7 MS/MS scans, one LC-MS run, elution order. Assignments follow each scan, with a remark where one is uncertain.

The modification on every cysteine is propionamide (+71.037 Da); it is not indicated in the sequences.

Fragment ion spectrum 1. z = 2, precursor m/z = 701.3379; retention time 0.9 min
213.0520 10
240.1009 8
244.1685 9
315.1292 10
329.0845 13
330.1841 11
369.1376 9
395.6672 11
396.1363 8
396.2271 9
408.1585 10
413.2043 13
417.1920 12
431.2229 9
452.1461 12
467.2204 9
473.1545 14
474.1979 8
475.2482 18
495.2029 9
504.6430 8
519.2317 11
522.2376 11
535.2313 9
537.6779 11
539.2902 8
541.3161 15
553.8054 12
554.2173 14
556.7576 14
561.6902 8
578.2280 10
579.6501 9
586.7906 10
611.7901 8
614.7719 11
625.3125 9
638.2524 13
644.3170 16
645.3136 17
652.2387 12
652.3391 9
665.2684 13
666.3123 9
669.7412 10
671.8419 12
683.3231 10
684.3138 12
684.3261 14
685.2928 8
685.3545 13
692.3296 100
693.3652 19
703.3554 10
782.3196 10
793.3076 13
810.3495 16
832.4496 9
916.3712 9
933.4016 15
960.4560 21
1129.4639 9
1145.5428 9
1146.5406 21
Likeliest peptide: QQGQEEQVQEAK (confidence 70%)
Observed mass: 1400.661 Da
Peak labels: {"y4": 475.2482, "y8": 960.4560, "y10": 1145.5428, "y6-NH3": 685.3545, "b2-NH3": 240.1009, "b5-NH3": 554.2173, "b7-H2O": 810.3495, "parent-H2O++": 692.3296, "int GQE": 315.1292}

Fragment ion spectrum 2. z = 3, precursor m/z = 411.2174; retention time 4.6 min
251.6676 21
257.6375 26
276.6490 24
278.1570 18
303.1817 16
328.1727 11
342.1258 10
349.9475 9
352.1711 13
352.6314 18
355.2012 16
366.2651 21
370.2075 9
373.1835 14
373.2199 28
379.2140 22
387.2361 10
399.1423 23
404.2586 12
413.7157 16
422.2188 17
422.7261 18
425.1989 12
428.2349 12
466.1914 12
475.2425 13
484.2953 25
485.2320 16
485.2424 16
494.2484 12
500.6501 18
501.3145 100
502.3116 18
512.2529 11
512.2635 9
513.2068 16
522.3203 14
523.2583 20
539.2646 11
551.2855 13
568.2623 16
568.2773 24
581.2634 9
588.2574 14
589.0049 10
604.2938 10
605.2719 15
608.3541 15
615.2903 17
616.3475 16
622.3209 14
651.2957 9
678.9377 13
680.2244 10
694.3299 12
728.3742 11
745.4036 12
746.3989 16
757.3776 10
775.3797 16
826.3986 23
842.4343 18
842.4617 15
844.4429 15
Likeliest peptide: not identified
Observed mass: 1230.630 Da

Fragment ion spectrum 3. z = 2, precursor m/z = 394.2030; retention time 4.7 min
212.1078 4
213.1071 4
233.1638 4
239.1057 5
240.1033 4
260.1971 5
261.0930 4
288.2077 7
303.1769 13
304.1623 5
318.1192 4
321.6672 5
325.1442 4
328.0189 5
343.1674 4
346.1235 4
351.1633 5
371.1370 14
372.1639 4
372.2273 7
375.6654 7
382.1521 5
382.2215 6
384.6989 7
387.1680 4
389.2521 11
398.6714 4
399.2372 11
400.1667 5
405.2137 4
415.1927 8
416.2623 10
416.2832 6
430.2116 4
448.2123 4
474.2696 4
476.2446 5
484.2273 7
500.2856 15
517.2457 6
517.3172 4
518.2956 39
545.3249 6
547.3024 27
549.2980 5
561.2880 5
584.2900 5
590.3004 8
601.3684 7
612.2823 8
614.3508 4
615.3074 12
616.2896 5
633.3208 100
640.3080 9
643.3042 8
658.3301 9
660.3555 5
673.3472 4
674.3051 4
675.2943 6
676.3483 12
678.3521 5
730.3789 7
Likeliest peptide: GPDETLR (confidence 90%)
Mods: none
Elemental formula: C32H54N10O13
Theoretical neutral mass: 786.3872 Da
Precursor mass error: +5.4 ppm
Explained intensity: 38%
Bonds covered: 5 of 6
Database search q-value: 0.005
Observed mass: 786.391 Da
Order taken from the database: L6-R7
Peak labels: {"y2": 288.2077, "y3": 389.2521, "y4": 518.2956, "y5": 633.3208, "y6": 730.3789, "y3-NH3": 372.2273, "y4-H2O": 500.2856, "y5-H2O": 615.3074, "y5-NH3": 616.2896, "int DET": 346.1235}

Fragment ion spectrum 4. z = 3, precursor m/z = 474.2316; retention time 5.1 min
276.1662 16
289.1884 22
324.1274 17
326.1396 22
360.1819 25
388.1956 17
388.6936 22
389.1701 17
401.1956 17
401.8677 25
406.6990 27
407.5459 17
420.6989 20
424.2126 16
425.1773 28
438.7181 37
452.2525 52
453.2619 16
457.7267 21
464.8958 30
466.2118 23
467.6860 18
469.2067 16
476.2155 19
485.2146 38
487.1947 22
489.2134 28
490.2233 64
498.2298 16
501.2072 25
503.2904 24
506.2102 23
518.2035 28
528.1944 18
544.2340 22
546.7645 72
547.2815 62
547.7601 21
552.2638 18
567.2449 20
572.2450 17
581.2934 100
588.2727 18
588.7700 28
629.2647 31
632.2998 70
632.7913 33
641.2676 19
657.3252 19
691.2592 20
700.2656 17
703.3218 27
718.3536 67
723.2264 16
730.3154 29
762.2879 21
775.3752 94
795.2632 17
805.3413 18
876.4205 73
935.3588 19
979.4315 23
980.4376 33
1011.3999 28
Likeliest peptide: no reliable match
Observed mass: 1419.673 Da

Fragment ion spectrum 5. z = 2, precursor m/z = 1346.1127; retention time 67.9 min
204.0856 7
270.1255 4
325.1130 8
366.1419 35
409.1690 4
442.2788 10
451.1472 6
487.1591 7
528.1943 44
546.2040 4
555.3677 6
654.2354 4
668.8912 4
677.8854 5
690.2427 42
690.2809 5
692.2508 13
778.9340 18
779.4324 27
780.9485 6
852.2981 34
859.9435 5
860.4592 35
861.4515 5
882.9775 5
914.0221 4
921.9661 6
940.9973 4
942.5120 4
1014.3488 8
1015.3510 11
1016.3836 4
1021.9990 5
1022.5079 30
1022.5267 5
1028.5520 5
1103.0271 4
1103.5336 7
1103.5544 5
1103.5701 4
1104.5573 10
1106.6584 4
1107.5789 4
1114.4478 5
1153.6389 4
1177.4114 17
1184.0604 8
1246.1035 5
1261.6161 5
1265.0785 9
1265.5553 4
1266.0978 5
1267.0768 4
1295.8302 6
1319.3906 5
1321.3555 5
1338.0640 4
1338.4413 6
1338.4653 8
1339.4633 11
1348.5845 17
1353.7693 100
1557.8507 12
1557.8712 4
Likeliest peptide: none found
Observed mass: 2690.211 Da

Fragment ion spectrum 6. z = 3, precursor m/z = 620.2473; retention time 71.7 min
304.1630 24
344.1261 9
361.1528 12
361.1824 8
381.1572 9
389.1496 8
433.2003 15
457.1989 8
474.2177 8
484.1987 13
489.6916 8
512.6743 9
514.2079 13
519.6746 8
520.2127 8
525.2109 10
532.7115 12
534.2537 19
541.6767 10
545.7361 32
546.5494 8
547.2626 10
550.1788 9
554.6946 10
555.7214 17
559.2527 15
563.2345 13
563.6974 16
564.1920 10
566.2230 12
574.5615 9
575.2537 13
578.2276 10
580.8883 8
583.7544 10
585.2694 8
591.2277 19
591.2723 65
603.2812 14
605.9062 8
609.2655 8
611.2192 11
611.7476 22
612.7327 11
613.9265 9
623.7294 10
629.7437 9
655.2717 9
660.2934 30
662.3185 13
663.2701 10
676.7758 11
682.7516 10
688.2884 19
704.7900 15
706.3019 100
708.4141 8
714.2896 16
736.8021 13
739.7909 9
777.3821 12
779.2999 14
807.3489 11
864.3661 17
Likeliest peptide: unidentified
Observed mass: 1857.720 Da

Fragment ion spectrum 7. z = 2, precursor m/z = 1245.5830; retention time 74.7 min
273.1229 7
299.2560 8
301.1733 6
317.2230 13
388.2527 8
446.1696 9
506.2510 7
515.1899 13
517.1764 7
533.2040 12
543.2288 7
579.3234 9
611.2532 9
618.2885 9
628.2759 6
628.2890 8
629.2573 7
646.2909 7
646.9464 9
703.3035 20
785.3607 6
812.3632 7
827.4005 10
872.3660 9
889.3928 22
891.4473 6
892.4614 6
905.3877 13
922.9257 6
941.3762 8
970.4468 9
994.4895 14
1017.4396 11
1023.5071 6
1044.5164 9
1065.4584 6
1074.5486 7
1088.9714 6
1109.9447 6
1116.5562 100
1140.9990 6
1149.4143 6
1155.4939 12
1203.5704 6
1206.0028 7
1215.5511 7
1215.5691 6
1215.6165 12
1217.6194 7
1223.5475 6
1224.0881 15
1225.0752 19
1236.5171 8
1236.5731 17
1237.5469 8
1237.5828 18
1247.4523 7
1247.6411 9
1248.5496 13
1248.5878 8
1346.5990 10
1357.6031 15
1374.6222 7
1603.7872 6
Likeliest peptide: none found
Observed mass: 2489.151 Da

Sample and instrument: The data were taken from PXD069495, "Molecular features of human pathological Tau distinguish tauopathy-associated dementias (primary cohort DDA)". Sampled organism(s): Homo sapiens. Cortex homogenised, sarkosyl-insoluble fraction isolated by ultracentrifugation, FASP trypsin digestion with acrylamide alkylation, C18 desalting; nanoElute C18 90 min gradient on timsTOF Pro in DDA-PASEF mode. The sample: material: cerebral cortex; clinical group: Alzheimer disease; extract: sarkosyl-insoluble fraction. The protease here was trypsin. Mass spectrometer: timsTOF Pro.